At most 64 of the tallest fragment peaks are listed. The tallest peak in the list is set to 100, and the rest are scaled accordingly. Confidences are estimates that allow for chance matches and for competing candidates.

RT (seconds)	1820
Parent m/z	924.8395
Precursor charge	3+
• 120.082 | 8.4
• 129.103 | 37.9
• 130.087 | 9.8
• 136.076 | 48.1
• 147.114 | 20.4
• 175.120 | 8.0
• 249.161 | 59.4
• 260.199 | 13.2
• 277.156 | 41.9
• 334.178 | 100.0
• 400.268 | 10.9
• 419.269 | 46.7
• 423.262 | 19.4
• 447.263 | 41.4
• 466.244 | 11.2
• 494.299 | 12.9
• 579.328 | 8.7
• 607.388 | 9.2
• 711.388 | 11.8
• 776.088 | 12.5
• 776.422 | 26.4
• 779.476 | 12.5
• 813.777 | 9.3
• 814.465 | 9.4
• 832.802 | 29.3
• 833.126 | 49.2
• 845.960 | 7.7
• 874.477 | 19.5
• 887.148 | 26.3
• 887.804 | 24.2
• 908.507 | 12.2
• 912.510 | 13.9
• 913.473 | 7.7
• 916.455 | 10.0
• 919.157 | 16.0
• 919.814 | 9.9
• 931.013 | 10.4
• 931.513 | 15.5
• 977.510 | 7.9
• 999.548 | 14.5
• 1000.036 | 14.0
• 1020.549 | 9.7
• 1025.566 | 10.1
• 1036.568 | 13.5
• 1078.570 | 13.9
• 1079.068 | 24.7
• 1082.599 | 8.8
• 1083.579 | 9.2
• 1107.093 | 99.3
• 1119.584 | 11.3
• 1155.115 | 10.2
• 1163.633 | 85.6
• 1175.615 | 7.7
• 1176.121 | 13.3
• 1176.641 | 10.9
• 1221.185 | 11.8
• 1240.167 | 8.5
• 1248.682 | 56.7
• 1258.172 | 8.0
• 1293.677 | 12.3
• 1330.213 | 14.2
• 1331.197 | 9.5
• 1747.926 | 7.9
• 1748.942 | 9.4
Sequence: IYGIIGGTHLGPATKEQQEATIAYLK, probability 0.99
PTMs: none
Molecular formula: C126H202N32O38
Calculated mass: 2771.4858 Da
Mass error: +3.9 ppm
Share of listed intensity explained: 76%
Bond coverage: 20 of 25
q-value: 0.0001
Peak identities: 147.114 -> y1 +K, 260.199 -> y2 +L, 423.262 -> y3 +Y, 494.299 -> y4 +A, 607.388 -> y5 +I, 779.476 -> y7 +AT, 908.507 -> y8 +E, 1036.568 -> y9 +Q, 1293.677 -> y11 +EQ, 711.388 -> y12 2+ +K, 845.960 -> y15 2+ +PAT, 1747.926 -> y16 +G, 874.477 -> y16 2+, 931.013 -> y17 2+ +L, 999.548 -> y18 2+ +H, 1078.570 -> y20 2+ +GT, 1107.093 -> y21 2+ +G, 1163.633 -> y22 2+ +I, 1248.682 -> y24 2+ +GI, 1330.213 -> y25 2+ +Y, 887.148 -> y25 3+, 277.156 -> b2 +IY, 334.178 -> b3 +G, 447.263 -> b4 +I, 912.510 -> b9, 1025.566 -> b10 +L, 1082.599 -> b11 +G, 1083.579 -> b21 2+, 1175.615 -> b23 2+ +IA, 129.103 -> y1-H2O, 130.087 -> y1-NH3, 1155.115 -> y22-NH3 2+, 1240.167 -> y24-NH3 2+, 249.161 -> a2, 419.269 -> a4, 919.157 -> prec-NH3 3+, 136.076 -> immonium Y, 931.513 -> y17 2+ isotope, 1079.068 -> y20 2+ isotope, 1176.121 -> b23 2+ isotope, 1748.942 -> y16 isotope

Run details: The sample originates from Desulfofundulus sp. TPOSR. Proteins were cut into peptides with trypsin. How were the spectra acquired? On Orbitrap Exploris 480, using HCD.